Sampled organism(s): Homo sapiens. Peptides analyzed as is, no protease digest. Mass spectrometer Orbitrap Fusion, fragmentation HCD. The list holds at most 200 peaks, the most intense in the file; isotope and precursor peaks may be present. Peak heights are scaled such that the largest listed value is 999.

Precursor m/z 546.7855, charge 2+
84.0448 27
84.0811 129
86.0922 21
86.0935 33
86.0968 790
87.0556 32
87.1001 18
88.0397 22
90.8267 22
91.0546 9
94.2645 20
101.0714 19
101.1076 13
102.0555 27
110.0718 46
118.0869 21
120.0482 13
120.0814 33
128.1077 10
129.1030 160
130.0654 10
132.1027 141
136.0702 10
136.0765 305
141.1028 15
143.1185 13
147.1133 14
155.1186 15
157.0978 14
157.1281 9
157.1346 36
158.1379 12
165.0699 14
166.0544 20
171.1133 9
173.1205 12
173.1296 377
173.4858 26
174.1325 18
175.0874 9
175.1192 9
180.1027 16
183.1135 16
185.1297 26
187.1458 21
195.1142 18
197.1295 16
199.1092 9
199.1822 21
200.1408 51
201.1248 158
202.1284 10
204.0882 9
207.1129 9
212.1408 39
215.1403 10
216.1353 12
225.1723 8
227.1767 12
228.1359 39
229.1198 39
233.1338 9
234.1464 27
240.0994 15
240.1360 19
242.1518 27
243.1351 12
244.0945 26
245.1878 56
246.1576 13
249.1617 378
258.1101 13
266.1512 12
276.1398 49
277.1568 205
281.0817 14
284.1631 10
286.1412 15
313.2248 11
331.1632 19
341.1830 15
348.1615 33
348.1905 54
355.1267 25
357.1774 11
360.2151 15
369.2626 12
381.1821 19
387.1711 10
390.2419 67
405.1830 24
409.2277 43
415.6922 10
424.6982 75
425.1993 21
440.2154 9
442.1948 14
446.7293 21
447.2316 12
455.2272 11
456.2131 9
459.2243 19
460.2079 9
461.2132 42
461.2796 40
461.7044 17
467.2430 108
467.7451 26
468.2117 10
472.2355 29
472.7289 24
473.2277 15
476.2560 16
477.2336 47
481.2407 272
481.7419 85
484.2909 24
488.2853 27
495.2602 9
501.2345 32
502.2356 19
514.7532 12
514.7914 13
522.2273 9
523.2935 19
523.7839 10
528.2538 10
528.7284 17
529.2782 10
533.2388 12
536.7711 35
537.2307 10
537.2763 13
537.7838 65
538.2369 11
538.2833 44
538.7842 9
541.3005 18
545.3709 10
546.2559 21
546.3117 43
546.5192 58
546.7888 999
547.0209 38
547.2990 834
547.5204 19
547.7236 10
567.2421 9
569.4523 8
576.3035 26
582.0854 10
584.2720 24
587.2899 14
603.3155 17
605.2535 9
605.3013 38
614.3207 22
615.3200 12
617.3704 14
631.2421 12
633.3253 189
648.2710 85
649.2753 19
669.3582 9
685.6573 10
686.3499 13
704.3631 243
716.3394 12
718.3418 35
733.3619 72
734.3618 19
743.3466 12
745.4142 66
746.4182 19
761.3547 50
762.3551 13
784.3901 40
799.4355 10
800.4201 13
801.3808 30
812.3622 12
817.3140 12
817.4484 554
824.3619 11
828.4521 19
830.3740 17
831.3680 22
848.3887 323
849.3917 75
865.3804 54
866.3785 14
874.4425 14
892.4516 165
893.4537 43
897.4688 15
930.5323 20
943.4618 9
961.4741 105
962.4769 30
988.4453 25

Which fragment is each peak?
{"132.1027": "y(1)", "245.1878": "y(2)", "360.2151": "y(3)", "745.4142": "y(6)", "892.4516": "y(7)", "446.7293": "y(7)^2", "201.1248": "b(2)", "348.1615": "b(3)", "476.2560": "b(4)", "605.3013": "b(5)", "733.3619": "b(6)", "848.3887": "b(7)", "424.6982": "b(7)^2", "961.4741": "b(8)", "481.2407": "b(8)^2", "227.1767": "y(2)-H2O", "828.4521": "y(7)-CH4SO", "874.4425": "y(7)-H2O", "183.1135": "b(2)-H2O", "284.1631": "b(3)-CH4SO", "541.3005": "b(5)-CH4SO", "587.2899": "b(5)-H2O", "669.3582": "b(6)-CH4SO", "716.3394": "b(6)-NH3", "784.3901": "b(7)-CH4SO", "830.3740": "b(7)-H2O", "831.3680": "b(7)-NH3", "415.6922": "b(7)-H2O^2", "897.4688": "b(8)-CH4SO", "943.4618": "b(8)-H2O", "472.2355": "b(8)-H2O^2", "472.7289": "b(8)-NH3^2", "173.1296": "a(2)", "514.7914": "precursor-CH4SO^2", "537.7838": "precursor-H2O^2", "546.7888": "precursor^2", "229.1198": "DL internal", "240.0994": "EQ-H2O internal", "244.0945": "QD internal", "258.1101": "EQ internal", "276.1398": "M(ox)K internal", "357.1774": "QDL internal", "387.1711": "M(ox)KE-H2O internal", "405.1830": "M(ox)KE internal", "501.2345": "KEQD internal", "533.2388": "M(ox)KEQ internal", "84.0448": "immonium E-H2O", "84.0811": "immonium K-NH3", "86.0968": "immonium L/I", "88.0397": "immonium D", "101.0714": "immonium Q", "101.1076": "immonium K", "102.0555": "immonium E", "87.1001": "immonium L/I isotope", "174.1325": "a(2) isotope", "202.1284": "b(2) isotope", "425.1993": "b(7)^2 isotope", "447.2316": "y(7)^2 isotope", "473.2277": "b(8)-NH3^2 isotope", "481.7419": "b(8)^2 isotope", "502.2356": "KEQD internal isotope", "538.2833": "precursor-H2O^2 isotope", "538.7842": "precursor-H2O^2 2nd isotope", "734.3618": "b(6) isotope", "746.4182": "y(6) isotope", "849.3917": "b(7) isotope", "893.4537": "y(7) isotope", "962.4769": "b(8) isotope"}

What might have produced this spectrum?
SLM(ox)KEQDLL
Estimated probability: 0.99
Apparently also in the isolation window: NLM(ox)DDIERA/2 at m/z 546.75, with b(2) 228.1359, y(2) 246.1576, y(4) 488.2853, y(5) 603.3155, y(6) 718.3418, y(7) 865.3804